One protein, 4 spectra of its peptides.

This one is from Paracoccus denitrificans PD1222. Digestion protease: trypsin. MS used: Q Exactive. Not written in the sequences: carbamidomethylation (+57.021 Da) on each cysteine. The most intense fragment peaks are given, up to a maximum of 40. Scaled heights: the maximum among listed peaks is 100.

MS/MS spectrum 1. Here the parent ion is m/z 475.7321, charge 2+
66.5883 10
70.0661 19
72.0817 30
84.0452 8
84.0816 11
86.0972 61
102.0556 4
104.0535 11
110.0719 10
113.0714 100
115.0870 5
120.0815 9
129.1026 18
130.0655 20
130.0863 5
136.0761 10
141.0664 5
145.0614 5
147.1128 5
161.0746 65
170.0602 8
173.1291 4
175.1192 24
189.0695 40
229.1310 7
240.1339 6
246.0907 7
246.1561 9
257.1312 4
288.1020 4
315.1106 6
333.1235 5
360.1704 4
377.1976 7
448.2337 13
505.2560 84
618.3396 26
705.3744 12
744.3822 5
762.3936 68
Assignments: {"175.1192": "y1", "246.1561": "y2", "377.1976": "y3", "448.2337": "y4", "505.2560": "y5", "618.3396": "y6", "705.3744": "y7", "762.3936": "y8", "189.0695": "b2", "246.0907": "b3", "333.1235": "b4", "229.1310": "y2-NH3", "360.1704": "y3-NH3", "744.3822": "y8-H2O", "315.1106": "b4-H2O", "161.0746": "a2", "145.0614": "internal-GS", "86.0972": "imm L/I", "104.0535": "imm M"}
Match: GMGSLGAMAR (99%)

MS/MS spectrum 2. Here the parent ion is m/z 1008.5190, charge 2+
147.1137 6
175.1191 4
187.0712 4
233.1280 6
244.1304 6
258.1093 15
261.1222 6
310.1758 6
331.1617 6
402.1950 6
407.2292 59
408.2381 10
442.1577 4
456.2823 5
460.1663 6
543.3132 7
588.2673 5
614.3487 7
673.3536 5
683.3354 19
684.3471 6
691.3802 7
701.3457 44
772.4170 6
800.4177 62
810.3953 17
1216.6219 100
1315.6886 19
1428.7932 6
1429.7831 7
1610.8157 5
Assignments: {"147.1137": "y1", "310.1758": "y2", "407.2292": "y3", "691.3802": "y6", "1216.6219": "y11", "1315.6886": "y12", "1428.7932": "y13", "187.0712": "b2", "258.1093": "b3", "460.1663": "b5", "588.2673": "b6", "701.3457": "b7", "800.4177": "b8", "442.1577": "b5-H2O", "683.3354": "b7-H2O", "673.3536": "a7", "772.4170": "a8", "233.1280": "internal-PY-CO", "244.1304": "internal-DK", "261.1222": "internal-PY", "331.1617": "internal-SDK", "456.2823": "internal-DKLV"}
Match: DAASDKLVPEGIEGQVPYK (99%)

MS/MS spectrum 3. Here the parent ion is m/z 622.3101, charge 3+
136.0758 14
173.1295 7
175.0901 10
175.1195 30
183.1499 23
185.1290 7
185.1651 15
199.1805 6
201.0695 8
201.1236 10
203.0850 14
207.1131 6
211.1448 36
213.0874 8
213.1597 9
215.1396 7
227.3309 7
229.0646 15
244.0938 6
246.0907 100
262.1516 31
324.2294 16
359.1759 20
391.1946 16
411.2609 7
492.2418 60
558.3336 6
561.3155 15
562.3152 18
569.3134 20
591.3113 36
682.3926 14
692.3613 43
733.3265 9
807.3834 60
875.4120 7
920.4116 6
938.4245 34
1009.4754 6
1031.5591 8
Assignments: {"175.1195": "y1", "262.1516": "y2", "391.1946": "y3", "492.2418": "y4", "591.3113": "y5", "692.3613": "y6", "807.3834": "y7", "938.4245": "y8", "246.0907": "b2", "359.1759": "b3", "569.3134": "b5", "682.3926": "b6", "920.4116": "y8-H2O", "229.0646": "b2-NH3", "173.1295": "internal-LS-CO", "175.0901": "internal-AM-CO", "183.1499": "internal-IP-CO", "201.1236": "internal-LS", "203.0850": "internal-AM", "211.1448": "internal-IP", "324.2294": "internal-IPL", "411.2609": "internal-PLLS"}
Match: MNIPLLSSAMDTVTESR (99%)

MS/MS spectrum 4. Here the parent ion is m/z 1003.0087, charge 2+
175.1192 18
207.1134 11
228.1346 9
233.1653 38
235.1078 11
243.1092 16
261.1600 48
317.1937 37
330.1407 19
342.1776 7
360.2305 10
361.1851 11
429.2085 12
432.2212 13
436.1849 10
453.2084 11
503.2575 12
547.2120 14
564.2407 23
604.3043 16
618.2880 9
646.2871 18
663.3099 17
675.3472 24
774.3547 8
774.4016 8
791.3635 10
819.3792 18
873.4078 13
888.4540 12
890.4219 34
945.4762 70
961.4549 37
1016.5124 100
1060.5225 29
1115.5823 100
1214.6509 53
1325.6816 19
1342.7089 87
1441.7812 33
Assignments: {"175.1192": "y1", "317.1937": "y3", "432.2212": "y4", "503.2575": "y5", "604.3043": "y6", "675.3472": "y7", "888.4540": "y9", "945.4762": "y10", "1016.5124": "y11", "1115.5823": "y12", "1214.6509": "y13", "1342.7089": "y14", "1441.7812": "y15", "235.1078": "b2", "436.1849": "b4", "564.2407": "b5", "663.3099": "b6", "791.3635": "b7", "1325.6816": "y14-NH3", "547.2120": "b5-NH3", "646.2871": "b6-NH3", "873.4078": "b8-NH3", "207.1134": "a2", "228.1346": "internal-QV", "243.1092": "internal-NQ", "330.1407": "internal-SNQ", "342.1776": "internal-NQV", "429.2085": "internal-SNQV"}
Match: AYSNQVQVVAGNVATADAAR (99%)

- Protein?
  Inosine-5'-monophosphate dehydrogenase (guaB, A1AZL0).

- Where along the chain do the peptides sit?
  MNIPLLSSAMDTVTESR (38-54), AYSNQVQVVAGNVATADAAR (263-282), GMGSLGAMAR (382-391), DAASDKLVPEGIEGQVPYK (401-419).

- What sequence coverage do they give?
  66 of the 482 residues, or 14%.